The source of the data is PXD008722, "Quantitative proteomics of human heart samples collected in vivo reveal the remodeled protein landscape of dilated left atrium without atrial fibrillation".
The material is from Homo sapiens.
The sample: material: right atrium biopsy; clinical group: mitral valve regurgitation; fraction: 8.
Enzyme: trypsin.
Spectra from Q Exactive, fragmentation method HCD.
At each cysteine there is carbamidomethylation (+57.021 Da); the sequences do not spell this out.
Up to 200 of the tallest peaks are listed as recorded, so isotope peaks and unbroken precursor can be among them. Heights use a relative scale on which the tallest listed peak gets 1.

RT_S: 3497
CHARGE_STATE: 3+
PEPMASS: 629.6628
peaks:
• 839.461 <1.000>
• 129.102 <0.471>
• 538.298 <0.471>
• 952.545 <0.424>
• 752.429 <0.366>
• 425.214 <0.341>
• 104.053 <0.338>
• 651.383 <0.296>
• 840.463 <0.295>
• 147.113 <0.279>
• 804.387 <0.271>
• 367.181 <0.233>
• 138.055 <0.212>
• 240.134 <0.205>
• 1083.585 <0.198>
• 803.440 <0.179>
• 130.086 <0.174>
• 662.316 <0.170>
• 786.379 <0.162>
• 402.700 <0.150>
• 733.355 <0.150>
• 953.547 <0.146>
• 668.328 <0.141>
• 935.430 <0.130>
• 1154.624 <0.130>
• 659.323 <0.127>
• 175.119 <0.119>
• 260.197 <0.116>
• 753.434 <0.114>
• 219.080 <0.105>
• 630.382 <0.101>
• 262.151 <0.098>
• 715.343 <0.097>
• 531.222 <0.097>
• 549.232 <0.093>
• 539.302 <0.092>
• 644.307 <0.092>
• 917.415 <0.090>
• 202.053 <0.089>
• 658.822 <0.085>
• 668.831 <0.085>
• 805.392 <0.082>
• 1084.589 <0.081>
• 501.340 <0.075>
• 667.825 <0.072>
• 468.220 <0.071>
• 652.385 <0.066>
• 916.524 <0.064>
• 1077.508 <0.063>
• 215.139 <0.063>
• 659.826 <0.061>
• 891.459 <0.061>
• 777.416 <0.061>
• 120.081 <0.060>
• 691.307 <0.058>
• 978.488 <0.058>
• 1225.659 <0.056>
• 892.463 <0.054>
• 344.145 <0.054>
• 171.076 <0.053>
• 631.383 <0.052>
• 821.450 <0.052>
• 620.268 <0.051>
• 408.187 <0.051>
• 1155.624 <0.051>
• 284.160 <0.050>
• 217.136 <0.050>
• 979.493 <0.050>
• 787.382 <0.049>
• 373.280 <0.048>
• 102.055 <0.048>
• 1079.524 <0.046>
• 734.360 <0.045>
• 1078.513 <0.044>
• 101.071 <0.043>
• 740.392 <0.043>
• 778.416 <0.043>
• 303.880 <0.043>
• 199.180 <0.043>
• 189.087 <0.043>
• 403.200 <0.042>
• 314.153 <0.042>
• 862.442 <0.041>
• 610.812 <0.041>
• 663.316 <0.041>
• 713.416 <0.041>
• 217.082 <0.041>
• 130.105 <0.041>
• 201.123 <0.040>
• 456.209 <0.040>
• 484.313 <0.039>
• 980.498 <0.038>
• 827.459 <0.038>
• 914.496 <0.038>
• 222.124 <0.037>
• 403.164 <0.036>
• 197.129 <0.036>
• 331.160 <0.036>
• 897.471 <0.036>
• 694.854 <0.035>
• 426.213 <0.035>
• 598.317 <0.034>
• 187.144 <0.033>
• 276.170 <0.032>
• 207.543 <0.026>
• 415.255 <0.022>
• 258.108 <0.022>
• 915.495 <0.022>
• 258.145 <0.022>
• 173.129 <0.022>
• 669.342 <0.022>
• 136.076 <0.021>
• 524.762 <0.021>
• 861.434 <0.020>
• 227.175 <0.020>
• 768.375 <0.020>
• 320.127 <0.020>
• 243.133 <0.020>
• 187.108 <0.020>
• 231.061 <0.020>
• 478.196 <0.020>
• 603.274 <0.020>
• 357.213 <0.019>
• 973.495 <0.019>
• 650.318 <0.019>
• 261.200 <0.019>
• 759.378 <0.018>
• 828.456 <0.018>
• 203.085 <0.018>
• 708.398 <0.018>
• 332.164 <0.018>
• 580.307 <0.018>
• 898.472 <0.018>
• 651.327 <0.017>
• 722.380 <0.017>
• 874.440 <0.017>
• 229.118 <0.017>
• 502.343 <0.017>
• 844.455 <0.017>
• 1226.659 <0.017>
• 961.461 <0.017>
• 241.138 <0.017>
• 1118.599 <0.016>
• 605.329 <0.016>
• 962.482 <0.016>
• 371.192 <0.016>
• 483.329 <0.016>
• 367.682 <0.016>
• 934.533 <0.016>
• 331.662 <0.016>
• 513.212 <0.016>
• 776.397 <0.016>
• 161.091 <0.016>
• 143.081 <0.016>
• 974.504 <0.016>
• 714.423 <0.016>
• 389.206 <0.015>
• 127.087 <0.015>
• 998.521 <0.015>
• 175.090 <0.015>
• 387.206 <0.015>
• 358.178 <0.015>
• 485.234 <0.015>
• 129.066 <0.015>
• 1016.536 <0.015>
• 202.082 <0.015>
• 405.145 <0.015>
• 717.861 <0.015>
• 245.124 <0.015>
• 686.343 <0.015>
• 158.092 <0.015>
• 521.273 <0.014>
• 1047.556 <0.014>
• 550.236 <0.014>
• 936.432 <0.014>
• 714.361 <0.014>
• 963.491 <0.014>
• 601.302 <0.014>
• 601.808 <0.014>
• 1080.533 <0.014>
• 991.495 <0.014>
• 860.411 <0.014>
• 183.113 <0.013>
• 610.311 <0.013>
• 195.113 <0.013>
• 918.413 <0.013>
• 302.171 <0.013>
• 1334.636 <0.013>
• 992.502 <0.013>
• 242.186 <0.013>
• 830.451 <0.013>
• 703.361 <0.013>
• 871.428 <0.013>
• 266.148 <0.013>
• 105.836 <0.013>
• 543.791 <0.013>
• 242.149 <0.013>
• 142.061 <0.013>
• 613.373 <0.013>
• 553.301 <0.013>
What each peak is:
ion	m/z
int(GA-28)	101.07
imm(M)	104.05
int(GA)	129.07
imm(Y)	136.08
int(AA)	143.08
y1-17	158.09
int(ST-28)	161.09
int(ST-18)	171.08
int(LS-28)	173.13
int(AM-28)	175.09
y1	175.12
int(LS-18)	183.11
int(TI-28)	187.14
int(ST)	189.09
int(TI-18)	197.13
int(IL-28)	199.18
int(LS)	201.12
int(AM)	203.09
int(TI)	215.14
b2	219.08
int(IL)	227.18
int(GAI)	242.15
y2-17	245.12
y2	262.15
int(LST-18)	284.16
int(LST)	302.17
int(MLS-18)	314.15
b3	320.13
int(TTGA)	331.16
int(MLS)	332.16
int(IAAM)	387.21
b4-18	403.16
int(AMLS)	403.20
y3-17	408.19
int(LSTI)	415.26
y3	425.21
y3 iso1	426.21
b5	478.20
b6-64	485.23
y4-17	521.27
b6-18	531.22
y4	538.30
y4 iso1	539.30
b6	549.23
b6 iso1	550.24
b7-64	598.32
b7-18	644.31
y5	651.38
y5 iso1	652.39
b7	662.32
b7 iso1	663.32
b8-18	715.34
b8	733.36
b8 iso1	734.36
b9-64	740.39
y6	752.43
y6 iso1	753.43
a9	776.40
b9-18	786.38
b9-18 iso1	787.38
b9	804.39
b9 iso1	805.39
y7-18	821.45
y7	839.46
y7 iso1	840.46
b10-64	871.43
b10-18	917.42
b10-18 iso1	918.41
y8-18	934.53
b10	935.43
b10 iso1	936.43
y8	952.55
y8 iso1	953.55
y9	1083.59
y9 iso1	1084.59
y10	1154.62
y10 iso1	1155.62
y11	1225.66
y11 iso1	1226.66
Peptide call: AM(ox)TTGAIAAMLSTILYSR
Probability correct: 0.99
Mods: oxidation on M2 | Chemical formula: C81H139N21O26S2 | Monoisotopic mass: 1885.9642 Da | Error: +1.3 ppm | Backbone bonds with an ion: 15 of 17 | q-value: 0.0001 | Source protein: Proteasome subunit beta type-1 (PSMB1, P20618) | Measured neutral mass: 1885.967 Da | Residues the ladder does not order: A1-M2, T4-G5
Likely interfering peptide: EKSEFKLELDDVTSNM(ox)EQIIK [z=4] - y1 147.11, b2 258.15, y2 260.20, y3 373.28, y4 501.34, y5 630.38, y6 777.42, y7 891.46, y8 978.49